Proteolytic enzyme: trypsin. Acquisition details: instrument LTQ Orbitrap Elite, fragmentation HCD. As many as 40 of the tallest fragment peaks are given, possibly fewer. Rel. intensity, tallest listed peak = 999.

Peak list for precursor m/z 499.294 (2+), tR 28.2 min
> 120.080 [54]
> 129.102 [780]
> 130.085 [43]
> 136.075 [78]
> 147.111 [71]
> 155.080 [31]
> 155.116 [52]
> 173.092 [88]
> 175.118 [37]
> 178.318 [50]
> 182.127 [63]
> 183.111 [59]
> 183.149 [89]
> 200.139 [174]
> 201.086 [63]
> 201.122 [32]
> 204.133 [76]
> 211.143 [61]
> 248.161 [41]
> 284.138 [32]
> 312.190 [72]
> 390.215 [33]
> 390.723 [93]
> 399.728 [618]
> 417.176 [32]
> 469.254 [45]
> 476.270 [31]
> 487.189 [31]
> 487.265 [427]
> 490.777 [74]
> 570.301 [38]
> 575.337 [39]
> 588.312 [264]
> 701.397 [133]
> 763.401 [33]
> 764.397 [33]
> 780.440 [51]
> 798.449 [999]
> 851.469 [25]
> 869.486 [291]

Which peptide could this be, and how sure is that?
KAPLTPWGK
Certainty: secure, 99%

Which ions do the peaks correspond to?
129.102 (y1-H2O), 130.085 (y1-NH3), 147.111 (y1), 182.127 (b2-H2O), 183.111 (b2-NH3), 183.149 (internal PL-CO), 200.139 (b2), 204.133 (y2), 211.143 (internal PL), 284.138 (internal PW), 312.190 (internal PLT), 390.215 (y3), 390.723 (y7-H2O++), 399.728 (y7++), 469.254 (y4-H2O), 487.265 (y4), 490.777 (precursor-NH3++), 570.301 (y5-H2O), 588.312 (y5), 701.397 (y6), 780.440 (y7-H2O), 798.449 (y7), 851.469 (b8), 869.486 (y8)

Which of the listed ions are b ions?
b2 and b8.